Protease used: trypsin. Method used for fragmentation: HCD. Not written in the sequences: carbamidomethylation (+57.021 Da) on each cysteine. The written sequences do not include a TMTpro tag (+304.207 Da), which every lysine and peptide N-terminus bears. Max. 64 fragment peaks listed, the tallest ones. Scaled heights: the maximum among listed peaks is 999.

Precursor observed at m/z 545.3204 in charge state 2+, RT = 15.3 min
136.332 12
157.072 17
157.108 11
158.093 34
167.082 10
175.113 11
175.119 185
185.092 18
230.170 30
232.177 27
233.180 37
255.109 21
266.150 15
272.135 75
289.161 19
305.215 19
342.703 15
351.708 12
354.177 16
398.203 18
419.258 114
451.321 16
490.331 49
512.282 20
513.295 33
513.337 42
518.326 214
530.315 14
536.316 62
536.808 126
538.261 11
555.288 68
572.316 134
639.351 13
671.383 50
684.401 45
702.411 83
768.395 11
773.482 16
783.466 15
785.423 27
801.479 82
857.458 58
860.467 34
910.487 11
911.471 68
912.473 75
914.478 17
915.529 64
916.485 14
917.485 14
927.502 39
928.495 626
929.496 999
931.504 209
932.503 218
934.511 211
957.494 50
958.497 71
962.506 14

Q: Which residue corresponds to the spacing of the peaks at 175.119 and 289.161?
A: Peak-to-peak difference 114.042; matches asparagine (N), residue mass 114.043.

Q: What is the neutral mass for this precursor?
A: Subtract 1.00728 from the m/z and multiply the result by 2: 1088.626 Da.

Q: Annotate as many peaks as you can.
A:
* 518.326 = b2
* 175.119 = y1
* 572.316 = y5
* 536.808 = p-NH3++
* 419.258 = b1
* 702.411 = b4
* 801.479 = b5
* 272.135 = y2-NH3
* 555.288 = y5-NH3
* 915.529 = b6
* 536.316 = p-H2O++
* 671.383 = y6
* 490.331 = a2
* 684.401 = b4-H2O
* 158.093 = y1-NH3
* 289.161 = y2
* 305.215 = cleaved tag
* 398.203 = int. PSVN
* 773.482 = a5
* 783.466 = b5-H2O
* 157.108 = y1-H2O

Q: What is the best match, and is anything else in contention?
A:
#1 NVPSVNR (strong, 90%)

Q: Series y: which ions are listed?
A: y1, y2, y5 and y6.

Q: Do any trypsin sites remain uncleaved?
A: Count: 0.

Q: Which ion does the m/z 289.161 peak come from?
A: The peak at m/z 289.161 belongs to y2, i.e. the last 2 residues (NR), charge 1+.

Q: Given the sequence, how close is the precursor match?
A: The calculated m/z comes out at 545.3204, for an error of 0.0 ppm.